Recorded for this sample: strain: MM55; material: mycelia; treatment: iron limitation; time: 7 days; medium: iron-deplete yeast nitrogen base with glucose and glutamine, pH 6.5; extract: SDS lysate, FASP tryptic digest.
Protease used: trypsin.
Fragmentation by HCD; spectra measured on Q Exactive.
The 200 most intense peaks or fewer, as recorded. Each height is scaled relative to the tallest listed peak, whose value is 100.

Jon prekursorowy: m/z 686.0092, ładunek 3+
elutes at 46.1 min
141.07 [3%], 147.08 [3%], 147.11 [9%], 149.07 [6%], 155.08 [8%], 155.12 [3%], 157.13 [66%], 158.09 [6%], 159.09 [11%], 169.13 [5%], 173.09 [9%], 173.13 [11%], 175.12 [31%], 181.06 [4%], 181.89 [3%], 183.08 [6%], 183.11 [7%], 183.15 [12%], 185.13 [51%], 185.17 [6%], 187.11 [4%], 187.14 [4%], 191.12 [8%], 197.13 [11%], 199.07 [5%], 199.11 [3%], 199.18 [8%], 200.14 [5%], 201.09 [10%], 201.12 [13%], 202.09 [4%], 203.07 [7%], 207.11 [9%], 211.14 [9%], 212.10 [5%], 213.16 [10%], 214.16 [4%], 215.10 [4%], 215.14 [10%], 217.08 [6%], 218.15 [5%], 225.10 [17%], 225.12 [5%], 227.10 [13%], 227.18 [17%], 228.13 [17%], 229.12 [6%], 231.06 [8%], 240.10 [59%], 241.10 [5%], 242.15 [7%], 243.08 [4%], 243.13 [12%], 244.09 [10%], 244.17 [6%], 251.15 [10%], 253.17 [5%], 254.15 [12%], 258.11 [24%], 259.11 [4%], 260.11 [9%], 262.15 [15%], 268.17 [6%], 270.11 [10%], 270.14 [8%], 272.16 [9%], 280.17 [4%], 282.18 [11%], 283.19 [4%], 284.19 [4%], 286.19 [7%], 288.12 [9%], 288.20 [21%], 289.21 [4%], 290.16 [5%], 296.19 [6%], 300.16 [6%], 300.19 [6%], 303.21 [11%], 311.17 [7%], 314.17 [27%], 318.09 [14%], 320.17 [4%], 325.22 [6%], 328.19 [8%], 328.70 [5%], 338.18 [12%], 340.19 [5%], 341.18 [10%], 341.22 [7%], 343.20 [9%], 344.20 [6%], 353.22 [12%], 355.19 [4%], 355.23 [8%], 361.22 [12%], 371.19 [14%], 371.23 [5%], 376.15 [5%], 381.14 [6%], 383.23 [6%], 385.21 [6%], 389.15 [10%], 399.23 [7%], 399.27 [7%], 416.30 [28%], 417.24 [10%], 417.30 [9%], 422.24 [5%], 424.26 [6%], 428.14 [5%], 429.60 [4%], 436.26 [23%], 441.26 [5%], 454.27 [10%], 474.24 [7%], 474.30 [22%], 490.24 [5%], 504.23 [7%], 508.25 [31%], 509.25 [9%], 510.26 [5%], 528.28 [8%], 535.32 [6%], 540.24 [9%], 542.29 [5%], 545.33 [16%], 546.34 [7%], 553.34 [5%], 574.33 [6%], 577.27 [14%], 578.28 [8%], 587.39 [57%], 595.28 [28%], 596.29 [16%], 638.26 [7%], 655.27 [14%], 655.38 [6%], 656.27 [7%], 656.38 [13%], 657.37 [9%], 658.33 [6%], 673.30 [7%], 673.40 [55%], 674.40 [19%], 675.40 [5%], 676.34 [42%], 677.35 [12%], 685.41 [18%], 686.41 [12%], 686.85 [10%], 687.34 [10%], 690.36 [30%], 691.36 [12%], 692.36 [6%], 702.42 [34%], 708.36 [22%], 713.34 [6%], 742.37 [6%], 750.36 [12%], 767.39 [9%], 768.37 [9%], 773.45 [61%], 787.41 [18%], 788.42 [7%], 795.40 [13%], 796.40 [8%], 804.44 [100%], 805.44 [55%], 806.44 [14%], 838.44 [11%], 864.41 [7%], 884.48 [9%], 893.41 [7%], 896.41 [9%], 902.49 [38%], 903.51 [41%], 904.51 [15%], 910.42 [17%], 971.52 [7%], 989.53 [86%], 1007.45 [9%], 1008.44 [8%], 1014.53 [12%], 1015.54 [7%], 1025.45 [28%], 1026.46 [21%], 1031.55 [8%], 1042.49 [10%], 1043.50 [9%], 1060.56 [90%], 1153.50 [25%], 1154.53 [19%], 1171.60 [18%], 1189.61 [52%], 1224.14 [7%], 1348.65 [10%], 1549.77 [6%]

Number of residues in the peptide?
Its length is 17 residues.

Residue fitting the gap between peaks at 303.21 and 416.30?
They sit 113.09 apart, and that matches leucine or isoleucine (L/I) (residue mass 113.08).

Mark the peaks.
147.11 y1, 303.21 y2, 416.30 y3, 545.33 y4, 673.40 y5, 804.44 y6, 903.51 y7, 1031.55 y8, 1348.65 y11, 258.11 b2, 371.19 b3, 508.25 b4, 595.28 b5, 708.36 b6, 795.40 b7, 910.42 b8, 1025.45 b9, 1153.50 b10, 577.27 b10++, 286.19 y2-NH3, 399.27 y3-NH3, 200.14 y3-NH3++, 655.38 y5-H2O, 656.38 y5-NH3, 787.41 y6-NH3, 1014.53 y8-NH3, 240.10 b2-H2O, 490.24 b4-H2O, 690.36 b6-H2O, 893.41 b8-NH3, 1007.45 b9-H2O, 504.23 b9-H2O++, 343.20 a3, 318.09 internal SDD, 320.17 internal IHS-H2O, 338.18 internal IHS, 389.15 internal MQE, 241.10 b2-H2O M+1, 259.11 b2 M+1, 417.30 y3 M+1, 509.25 b4 M+1, 510.26 b4 M+2, 546.34 y4 M+1, 596.29 b5 M+1, 657.37 y5-NH3 M+1, 674.40 y5 M+1, 675.40 y5 M+2, 691.36 b6-H2O M+1, 692.36 b6-H2O M+2, 796.40 b7 M+1, 805.44 y6 M+1, 806.44 y6 M+2, 904.51 y7 M+1, 1015.54 y8-NH3 M+1, 1026.46 b9 M+1

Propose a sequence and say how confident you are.
[Acetyl]-SQIHSLSDDQVMQELRK
P(correct): 0.99

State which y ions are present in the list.
y1, y2, y3, y4, y5, y6, y7, y8 and y11.